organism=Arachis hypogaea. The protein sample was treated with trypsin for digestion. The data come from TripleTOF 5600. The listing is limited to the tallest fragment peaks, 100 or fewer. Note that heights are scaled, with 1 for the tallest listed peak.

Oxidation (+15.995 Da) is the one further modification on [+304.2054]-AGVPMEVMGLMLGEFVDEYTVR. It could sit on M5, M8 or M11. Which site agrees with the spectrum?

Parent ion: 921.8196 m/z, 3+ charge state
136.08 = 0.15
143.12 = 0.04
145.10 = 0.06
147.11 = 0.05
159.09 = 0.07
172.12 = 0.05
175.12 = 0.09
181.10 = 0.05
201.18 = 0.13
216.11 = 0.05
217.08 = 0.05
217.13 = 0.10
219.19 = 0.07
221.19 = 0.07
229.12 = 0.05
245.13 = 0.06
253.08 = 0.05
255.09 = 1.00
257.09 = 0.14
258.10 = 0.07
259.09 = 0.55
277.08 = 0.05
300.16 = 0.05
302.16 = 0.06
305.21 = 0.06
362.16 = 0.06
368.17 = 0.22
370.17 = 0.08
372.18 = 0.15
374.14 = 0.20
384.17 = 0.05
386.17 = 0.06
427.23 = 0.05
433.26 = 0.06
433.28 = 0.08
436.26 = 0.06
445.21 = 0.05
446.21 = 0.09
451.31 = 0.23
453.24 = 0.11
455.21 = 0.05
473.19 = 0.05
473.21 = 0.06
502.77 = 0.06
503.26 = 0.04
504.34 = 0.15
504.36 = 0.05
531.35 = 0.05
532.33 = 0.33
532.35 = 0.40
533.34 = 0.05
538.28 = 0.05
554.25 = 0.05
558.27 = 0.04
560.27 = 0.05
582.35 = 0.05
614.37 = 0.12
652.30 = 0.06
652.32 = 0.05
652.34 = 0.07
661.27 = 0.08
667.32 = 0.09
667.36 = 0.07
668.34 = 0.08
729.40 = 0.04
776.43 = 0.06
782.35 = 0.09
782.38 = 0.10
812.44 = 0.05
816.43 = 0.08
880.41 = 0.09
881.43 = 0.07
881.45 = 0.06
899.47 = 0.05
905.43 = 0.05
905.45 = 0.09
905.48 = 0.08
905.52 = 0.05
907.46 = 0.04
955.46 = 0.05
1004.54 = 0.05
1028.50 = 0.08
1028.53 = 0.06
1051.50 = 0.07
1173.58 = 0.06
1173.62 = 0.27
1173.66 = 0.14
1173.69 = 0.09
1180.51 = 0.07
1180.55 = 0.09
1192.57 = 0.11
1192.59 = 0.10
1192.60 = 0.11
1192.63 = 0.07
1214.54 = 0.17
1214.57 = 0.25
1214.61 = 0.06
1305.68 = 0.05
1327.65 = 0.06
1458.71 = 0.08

It sits on M5: [+304.2054]-AGVPM[+15.9949]EVMGLMLGEFVDEYTVR. b5+ at 776.43, y15++ at 880.41 and b6+ at 905.48 will fit M5 but will not fit M8. Looking at y15++ at 880.41, b9+ at 1192.60 and y12+ at 1458.71, the match is with M5, not with M11.

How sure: 99%
Assignments:
175.12: y1+
782.38: y6+
881.43: y7+
1028.50: y8+
1214.57: y10+
1327.65: y11+
1458.71: y12+
880.41: y15++
433.28: b2+
532.35: b3+
776.43: b5+
905.48: b6+
1004.54: b7+
1192.60: b9+
1305.68: b10+
504.34: a3+
136.08: imm. Y